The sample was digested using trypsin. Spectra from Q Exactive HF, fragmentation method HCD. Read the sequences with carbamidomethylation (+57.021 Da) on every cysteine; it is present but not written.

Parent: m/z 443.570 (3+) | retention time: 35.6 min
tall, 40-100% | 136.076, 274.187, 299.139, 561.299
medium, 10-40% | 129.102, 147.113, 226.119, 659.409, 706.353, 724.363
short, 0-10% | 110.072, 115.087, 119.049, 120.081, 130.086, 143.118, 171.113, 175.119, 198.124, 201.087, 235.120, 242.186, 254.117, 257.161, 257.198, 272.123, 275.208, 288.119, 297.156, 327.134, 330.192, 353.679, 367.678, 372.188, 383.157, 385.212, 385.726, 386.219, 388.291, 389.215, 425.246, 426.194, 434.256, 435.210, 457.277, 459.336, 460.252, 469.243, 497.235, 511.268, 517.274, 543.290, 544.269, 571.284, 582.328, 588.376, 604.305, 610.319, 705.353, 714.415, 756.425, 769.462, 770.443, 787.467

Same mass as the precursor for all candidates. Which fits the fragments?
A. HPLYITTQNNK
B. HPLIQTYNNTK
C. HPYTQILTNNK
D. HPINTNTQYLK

A; HPLYITTQNNK. Matched ions (b and y): 5 for A, 2 for B, 2 for C and 2 for D.

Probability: 0.85
Lower-ranked matches: HPLYITTNQNK (0.05)
What each peak is (best match): 136.076 (imm. Y); 129.102 (y1-18); 147.113 (y1); 130.086 (y1-17); 110.072 (imm. H); 511.268 (b4); 330.192 (b3-18); 604.305 (y5); 705.353 (y6); 235.120 (b2); 469.243 (b8-17^2)
Probable second peptide in the scan: YYTADVR (2+, m/z 444.22): 175.119 (y1); 274.187 (y2); 327.134 (b2); 389.215 (y3); 460.252 (y4); 561.299 (y5); 724.363 (y6)